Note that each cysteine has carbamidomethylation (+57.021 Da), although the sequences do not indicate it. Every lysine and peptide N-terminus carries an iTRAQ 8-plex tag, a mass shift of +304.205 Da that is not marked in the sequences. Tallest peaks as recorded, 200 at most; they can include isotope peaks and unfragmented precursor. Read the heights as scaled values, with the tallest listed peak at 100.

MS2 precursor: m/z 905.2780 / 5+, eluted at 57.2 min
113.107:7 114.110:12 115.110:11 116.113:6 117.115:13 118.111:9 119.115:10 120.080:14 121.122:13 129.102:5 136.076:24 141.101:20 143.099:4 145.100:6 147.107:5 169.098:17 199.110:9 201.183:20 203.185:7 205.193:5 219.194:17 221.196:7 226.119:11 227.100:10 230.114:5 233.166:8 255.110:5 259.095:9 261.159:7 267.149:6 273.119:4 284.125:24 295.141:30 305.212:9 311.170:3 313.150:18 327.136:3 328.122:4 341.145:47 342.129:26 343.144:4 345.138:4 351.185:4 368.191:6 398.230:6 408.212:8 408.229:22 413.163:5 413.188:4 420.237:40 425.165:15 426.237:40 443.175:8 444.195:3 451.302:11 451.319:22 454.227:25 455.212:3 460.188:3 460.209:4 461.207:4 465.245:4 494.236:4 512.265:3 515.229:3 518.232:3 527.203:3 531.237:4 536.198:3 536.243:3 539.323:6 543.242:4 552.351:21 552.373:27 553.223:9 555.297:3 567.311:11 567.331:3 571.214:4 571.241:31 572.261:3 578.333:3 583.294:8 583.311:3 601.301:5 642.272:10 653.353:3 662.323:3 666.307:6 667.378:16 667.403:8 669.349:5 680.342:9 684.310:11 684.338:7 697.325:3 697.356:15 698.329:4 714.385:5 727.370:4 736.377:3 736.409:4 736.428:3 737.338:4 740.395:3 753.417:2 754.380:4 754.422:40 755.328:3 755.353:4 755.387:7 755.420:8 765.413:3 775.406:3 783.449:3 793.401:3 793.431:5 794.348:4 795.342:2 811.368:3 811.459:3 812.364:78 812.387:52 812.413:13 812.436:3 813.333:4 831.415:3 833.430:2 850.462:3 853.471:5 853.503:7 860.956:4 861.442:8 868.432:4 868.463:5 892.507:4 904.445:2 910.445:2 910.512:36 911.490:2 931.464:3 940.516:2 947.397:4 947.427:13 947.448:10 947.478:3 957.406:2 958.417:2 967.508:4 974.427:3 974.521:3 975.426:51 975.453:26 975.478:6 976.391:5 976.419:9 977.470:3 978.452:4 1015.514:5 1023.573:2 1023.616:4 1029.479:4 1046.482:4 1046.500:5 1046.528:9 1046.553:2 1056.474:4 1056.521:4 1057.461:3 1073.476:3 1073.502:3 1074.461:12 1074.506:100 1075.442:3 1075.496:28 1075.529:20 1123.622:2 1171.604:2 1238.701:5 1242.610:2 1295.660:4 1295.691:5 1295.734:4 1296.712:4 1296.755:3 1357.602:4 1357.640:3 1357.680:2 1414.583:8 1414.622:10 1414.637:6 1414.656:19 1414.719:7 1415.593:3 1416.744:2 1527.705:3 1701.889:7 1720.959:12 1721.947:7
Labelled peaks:
451.319	y(1) +K
552.373	y(2) +T
667.403	y(3) +D
754.422	y(4) +S
853.503	y(5) +V
910.512	y(6) +G
1023.616	y(7) +L
1238.701	y(10) +GGT
1295.691	y(11) +G
812.436	y(15) 2+
1720.959	y(16) +P
860.956	y(16) 2+
420.237	b(1) +D
583.294	b(2) +Y
697.356	b(3) +N
812.364	b(4) +D
975.426	b(5) +Y
1074.506	b(6) +V
1242.610	b(8) +PA
1357.602	b(9) +D
1414.637	b(10) +G
1527.705	b(11) +I
736.409	y(4)-H2O
892.507	y(6)-H2O
794.348	b(4)-H2O
957.406	b(5)-H2O
958.417	b(5)-NH3
1056.474	b(6)-H2O
1057.461	b(6)-NH3
555.297	a(2)
669.349	a(3)
1046.500	a(6)
226.119	internal PAG
273.119	internal GGGT
284.125	internal PAD
313.150	internal PAGS
341.145	internal PADG
342.129	internal PED
345.138	internal DTQ
408.229	internal IFF
413.163	internal APED
443.175	internal PEDT
454.227	internal PADGI
567.311	internal PADGII
136.076	immonium Y
305.212	intact tag
113.107	reporter
114.110	reporter
115.110	reporter
116.113	reporter
117.115	reporter
118.111	reporter
119.115	reporter
121.122	reporter
Proposed peptides:
1. DYNDYVPADGIIFFIAPEDTQIPAGSIGGGTLGVSDTK [90%]
Modifications: only the fixed ones; Formula: C190[13C]14H313N47[15N]2O66; Monoisotopic mass: 4521.3053 Da; Error: +10.7 ppm; Protein: Legume lectin domain-containing protein (Ahy_A09g041436, A0A445BCS4); Species: Arachis hypogaea; Observed mass: 4521.354 Da

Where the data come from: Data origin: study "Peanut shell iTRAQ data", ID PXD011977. The sample comes from Arachis hypogaea. Recorded for this sample: run type: fraction series; material: shell; extract: high-pH reversed-phase peptide fraction; itraq channels: mixed treatment conditions. Protein digestion was performed with trypsin. Mass spectrometer used: TripleTOF 5600.